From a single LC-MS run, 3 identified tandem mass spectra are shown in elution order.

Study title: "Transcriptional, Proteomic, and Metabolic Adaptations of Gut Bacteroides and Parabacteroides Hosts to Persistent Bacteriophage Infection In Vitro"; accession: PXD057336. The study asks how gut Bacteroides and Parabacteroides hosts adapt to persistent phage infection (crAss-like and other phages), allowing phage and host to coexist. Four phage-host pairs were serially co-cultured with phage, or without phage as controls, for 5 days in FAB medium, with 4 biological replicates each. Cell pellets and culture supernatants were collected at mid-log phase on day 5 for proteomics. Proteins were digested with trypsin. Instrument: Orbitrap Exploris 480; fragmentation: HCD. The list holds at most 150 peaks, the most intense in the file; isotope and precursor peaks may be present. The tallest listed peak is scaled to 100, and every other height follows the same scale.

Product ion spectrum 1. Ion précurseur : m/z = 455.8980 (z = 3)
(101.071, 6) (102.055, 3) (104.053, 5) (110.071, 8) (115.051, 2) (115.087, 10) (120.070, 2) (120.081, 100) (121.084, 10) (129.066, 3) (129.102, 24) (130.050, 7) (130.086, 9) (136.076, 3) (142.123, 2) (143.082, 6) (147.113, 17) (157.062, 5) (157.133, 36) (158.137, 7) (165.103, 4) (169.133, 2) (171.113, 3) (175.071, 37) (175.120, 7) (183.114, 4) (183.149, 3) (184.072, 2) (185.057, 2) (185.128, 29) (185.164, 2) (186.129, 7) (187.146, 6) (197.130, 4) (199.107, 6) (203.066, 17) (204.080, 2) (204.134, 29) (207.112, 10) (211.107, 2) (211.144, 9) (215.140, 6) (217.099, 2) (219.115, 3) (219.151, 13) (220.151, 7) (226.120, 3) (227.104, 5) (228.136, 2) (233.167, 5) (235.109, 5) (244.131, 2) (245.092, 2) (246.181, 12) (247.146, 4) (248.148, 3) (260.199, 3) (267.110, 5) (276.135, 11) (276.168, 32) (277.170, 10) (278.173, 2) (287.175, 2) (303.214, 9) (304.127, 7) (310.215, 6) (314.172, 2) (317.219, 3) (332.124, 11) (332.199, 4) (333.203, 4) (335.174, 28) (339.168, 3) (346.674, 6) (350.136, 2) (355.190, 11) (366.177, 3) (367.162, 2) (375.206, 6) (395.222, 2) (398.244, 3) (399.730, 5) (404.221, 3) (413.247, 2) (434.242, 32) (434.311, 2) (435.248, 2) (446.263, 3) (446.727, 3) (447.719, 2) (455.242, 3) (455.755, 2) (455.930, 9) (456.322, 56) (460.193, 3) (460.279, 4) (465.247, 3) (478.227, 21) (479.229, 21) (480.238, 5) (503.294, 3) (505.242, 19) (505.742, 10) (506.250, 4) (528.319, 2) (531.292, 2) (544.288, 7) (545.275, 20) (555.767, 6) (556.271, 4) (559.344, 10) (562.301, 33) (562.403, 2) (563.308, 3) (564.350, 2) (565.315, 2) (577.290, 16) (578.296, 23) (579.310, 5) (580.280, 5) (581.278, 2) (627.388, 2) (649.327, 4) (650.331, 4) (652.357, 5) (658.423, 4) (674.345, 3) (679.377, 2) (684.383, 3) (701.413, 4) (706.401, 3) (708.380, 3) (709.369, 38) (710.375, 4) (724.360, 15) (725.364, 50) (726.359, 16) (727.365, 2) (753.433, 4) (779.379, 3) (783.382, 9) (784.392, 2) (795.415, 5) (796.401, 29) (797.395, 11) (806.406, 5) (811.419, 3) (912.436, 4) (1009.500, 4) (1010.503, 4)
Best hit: AAITPEMSFDKR
Assignment confidence: almost certain
Formula: C59H96N16O19S | Precursor error: -2.7 ppm | Bonds covered: 8 of 11 | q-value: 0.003
Ions assigned:
imm. E 102.06
imm. M 104.05
a2 115.09
imm. F 120.08
imm. F isotope 121.08
b2 143.08
y1 175.12
y2 303.21
y7-H2O++ 447.72
y8++ 505.24
y8++ isotope 505.74
y9++ 555.77
y9++ isotope 556.27
y4 565.32
y6 783.38
y6 isotope 784.39
y7 912.44
Likely also present: DSFQVMGK, charge 2, m/z 456.22; its peaks: y1 147.11, b2 203.07, y2 204.13, y3 335.17, b3 350.14, y4 434.24, y5 562.30, y6 709.37, y7 796.40

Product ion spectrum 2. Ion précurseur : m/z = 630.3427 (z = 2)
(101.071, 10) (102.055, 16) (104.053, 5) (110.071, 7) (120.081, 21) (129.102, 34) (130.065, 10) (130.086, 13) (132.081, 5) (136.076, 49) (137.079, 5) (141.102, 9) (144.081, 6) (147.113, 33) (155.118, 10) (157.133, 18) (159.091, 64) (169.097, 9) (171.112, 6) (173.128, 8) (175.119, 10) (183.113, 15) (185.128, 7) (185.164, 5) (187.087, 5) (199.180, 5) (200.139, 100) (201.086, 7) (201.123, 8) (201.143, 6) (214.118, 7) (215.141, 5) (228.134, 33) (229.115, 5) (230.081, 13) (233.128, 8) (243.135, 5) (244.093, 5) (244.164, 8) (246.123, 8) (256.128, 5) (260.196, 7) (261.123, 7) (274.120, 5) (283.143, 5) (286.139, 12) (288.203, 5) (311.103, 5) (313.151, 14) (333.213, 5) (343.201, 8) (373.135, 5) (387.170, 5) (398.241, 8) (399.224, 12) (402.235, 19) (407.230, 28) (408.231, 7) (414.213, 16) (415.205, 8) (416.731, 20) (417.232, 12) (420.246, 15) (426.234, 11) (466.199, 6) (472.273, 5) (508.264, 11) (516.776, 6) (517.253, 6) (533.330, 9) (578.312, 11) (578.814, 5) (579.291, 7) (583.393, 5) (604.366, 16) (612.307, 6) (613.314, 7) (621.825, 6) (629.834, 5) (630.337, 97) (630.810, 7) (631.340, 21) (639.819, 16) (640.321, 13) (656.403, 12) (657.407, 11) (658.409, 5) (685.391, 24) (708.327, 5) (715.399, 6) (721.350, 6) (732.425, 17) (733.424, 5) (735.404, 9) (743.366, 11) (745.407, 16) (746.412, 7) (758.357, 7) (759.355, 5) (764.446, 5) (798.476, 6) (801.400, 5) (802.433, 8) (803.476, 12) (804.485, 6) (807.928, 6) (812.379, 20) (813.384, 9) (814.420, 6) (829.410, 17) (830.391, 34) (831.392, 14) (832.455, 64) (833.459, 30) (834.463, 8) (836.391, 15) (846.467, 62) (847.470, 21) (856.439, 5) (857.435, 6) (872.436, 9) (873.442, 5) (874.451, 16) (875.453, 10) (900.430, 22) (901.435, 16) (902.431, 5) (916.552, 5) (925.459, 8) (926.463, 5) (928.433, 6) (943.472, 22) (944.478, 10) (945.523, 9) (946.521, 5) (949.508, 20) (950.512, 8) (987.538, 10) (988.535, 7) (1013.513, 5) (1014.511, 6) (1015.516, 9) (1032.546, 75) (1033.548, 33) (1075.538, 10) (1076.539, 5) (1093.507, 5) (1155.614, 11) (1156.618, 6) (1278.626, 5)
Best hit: NLWNQALSSVK
Assignment confidence: almost certain
Formula: C56H90N16O17 | Precursor error: +3.1 ppm | Bonds covered: 8 of 10 | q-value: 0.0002
Ions assigned:
imm. Q 101.07
y1-H2O 129.10
y1-NH3 130.09
y1 147.11
imm. W 159.09
a2 200.14
a2 isotope 201.14
b2 228.13
y3 333.21
y4-H2O 402.24
b3 414.21
y4 420.25
y9-NH3++ 508.26
y9++ 516.78
y5 533.33
y6 604.37
precursor-NH3++ 621.83
precursor++ 630.34
y7-NH3 715.40
y7 732.43
y7 isotope 733.42
y8 846.47
y8 isotope 847.47
y9-NH3 1015.52
y9 1032.55
y9 isotope 1033.55
Likely also present: SWDRVNAALENEEIIK, charge 3, m/z 629.66; its peaks: y2 260.20, b2 274.12, y6 745.41, b6 758.36, y7 874.45, b8 900.43, y8 987.54, b9 1013.51

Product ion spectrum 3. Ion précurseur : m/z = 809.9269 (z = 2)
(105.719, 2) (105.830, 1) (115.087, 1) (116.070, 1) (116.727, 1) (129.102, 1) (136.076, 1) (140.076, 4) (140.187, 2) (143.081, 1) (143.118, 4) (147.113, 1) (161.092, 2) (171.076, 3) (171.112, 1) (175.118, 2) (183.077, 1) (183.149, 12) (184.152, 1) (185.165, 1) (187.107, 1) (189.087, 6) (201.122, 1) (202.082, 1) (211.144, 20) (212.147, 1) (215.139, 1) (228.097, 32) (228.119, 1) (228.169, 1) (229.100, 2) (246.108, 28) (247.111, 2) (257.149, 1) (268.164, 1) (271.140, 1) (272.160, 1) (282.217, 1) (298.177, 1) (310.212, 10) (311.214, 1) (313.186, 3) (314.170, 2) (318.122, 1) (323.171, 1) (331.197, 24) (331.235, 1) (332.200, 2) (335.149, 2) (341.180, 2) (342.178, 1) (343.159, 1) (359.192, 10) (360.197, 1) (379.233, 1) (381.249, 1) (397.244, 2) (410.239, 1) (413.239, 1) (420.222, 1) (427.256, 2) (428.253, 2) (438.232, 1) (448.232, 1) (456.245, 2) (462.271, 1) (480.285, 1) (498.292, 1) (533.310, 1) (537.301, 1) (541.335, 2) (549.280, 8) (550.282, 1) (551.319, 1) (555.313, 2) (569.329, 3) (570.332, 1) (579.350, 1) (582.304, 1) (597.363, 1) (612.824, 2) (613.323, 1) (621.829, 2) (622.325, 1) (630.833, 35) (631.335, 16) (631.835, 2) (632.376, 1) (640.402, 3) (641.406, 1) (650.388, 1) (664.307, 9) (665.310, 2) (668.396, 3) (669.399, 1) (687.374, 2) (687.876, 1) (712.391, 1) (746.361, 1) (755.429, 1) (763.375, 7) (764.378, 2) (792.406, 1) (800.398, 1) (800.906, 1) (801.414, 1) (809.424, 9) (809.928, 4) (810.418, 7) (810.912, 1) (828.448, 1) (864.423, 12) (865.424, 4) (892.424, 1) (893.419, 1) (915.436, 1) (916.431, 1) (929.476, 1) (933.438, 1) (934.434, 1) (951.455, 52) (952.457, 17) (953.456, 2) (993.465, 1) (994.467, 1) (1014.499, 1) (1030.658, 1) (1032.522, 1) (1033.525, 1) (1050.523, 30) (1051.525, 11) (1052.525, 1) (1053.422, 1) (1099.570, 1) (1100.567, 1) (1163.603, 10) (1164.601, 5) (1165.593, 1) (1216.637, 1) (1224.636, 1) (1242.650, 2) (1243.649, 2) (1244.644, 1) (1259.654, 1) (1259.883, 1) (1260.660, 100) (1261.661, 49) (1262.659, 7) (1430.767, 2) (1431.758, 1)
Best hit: STGLPLVSTVDTIC(cam)R
Assignment confidence: almost certain
Formula: C68H119N19O24S | Precursor error: -0.2 ppm | Bonds covered: 13 of 14 | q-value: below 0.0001
Ions assigned:
int. GL-CO 143.12
a2 161.09
b2-H2O 171.08
int. GL 171.11
y1 175.12
int. LP-CO 183.15
int. LP-CO isotope 184.15
int. VS 187.11
b2 189.09
int. TV 201.12
int. LP 211.14
int. LP isotope 212.15
int. TI 215.14
b3-H2O 228.10
b3-H2O isotope 229.10
b3 246.11
b3 isotope 247.11
int. GLP 268.16
int. TGL 272.16
int. PLV 310.21
int. PLV isotope 311.21
y2-NH3 318.12
a4 331.20
a4 isotope 332.20
y2 335.15
b4-H2O 341.18
b4 359.19
b4 isotope 360.20
int. GLPL 381.25
int. PLVS 397.24
b5-H2O 438.23
y3 448.23
b5 456.25
int. PLVST 498.29
a6 541.34
y4 549.28
y4 isotope 550.28
b6-H2O 551.32
b6 569.33
b6 isotope 570.33
y10++ 582.30
int. PLVSTV 597.36
y11-H2O++ 621.83
y11++ 630.83
y11++ isotope 631.34
y11++ 2nd isotope 631.84
a7 640.40
a7 isotope 641.41
b7-H2O 650.39
y5 664.31
y5 isotope 665.31
b7 668.40
b7 isotope 669.40
y12++ 687.37
y12++ isotope 687.88
b8 755.43
y6 763.38
y6 isotope 764.38
precursor++ 809.93
y7 864.42
y7 isotope 865.42
y8-H2O 933.44
y8-H2O isotope 934.43
y8 951.46
y8 isotope 952.46
y8 2nd isotope 953.46
y9 1050.52
y9 isotope 1051.53
y9 2nd isotope 1052.53
y10 1163.60
y10 isotope 1164.60
y11-H2O 1242.65
y11-H2O isotope 1243.65
y11-H2O 2nd isotope 1244.64
y11 1260.66
y11 isotope 1261.66
y11 2nd isotope 1262.66
y13 1430.77
y13 isotope 1431.76